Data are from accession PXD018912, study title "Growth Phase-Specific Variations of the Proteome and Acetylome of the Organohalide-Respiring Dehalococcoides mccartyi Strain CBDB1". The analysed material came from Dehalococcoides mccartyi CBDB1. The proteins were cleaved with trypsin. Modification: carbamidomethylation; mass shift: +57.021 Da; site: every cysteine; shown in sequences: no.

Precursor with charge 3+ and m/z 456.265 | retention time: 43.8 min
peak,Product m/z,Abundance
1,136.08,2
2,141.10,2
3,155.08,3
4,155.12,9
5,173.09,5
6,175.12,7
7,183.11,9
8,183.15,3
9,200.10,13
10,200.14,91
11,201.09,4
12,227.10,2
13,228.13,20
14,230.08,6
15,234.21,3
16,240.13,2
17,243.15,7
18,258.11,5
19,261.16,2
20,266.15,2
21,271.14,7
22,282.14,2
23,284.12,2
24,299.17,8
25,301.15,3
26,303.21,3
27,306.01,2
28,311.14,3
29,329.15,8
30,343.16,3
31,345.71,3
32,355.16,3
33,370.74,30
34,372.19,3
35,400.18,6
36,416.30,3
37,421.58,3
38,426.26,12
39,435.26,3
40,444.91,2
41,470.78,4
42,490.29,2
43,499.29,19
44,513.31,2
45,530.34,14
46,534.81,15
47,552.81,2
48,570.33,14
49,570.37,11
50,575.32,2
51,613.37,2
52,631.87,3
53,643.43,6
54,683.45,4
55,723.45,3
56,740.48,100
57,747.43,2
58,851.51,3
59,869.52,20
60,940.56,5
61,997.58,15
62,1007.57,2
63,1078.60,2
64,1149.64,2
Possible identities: {"NIAAGAEPINLKR": "very high, 99%"}
Mods: none
Formula: C59H103N19O18
Intensity explained: 81%
Protein match: Chaperonin GroEL (groEL, Q3ZYW8)
Taxon: Dehalococcoides mccartyi
Peak labels:
int(AE-CO) 173.09
y1 175.12
int(AAG) 200.10
a2 200.14
int(AE) 201.09
int(EP) 227.10
b2 228.13
int(GAE) 258.11
int(AAGA) 271.14
b3-NH3 282.14
b3 299.17
y2 303.21
int(AGAE) 329.15
int(GAEP) 355.16
y6(2+) 370.74
y3 416.30
y7-H2O(2+) 426.26
y7(2+) 435.26
y8(2+) 470.78
y9-H2O(2+) 490.29
y9(2+) 499.29
y4-NH3 513.31
y4 530.34
y10(2+) 534.81
y11(2+) 570.33
y5 643.43
y6-NH3 723.45
y6 740.48
y7-H2O 851.51
y7 869.52
y8 940.56
y9 997.58
Probably co-isolated: NDIPLVGGK, charge 2, m/z 456.76; its peaks: b2 230.08, y3 261.16, b3 343.16, y6 570.37, y7 683.45